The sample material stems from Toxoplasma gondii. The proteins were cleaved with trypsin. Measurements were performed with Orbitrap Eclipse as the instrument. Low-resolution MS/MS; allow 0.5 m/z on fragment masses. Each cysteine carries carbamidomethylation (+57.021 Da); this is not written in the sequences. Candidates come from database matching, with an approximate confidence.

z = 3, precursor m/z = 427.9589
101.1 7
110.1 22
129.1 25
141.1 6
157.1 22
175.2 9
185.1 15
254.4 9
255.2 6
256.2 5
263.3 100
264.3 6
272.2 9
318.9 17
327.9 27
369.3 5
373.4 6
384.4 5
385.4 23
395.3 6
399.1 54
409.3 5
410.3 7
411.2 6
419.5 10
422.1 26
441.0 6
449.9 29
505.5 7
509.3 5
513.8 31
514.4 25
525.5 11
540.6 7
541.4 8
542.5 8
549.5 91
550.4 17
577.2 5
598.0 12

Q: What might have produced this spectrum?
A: RDLKVLAILLK - confident

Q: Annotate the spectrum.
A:
mz,ion
129.1,a1 or y1-H2O
272.2,b2
373.4,y3
385.4,b3 or y7(2+)
399.1,b7(2+)
422.1,precursor-H2O(3+)

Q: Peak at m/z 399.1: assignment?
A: m/z 399.1 represents b7(2+), namely the first 7 residues (RDLKVLA), charge 2+.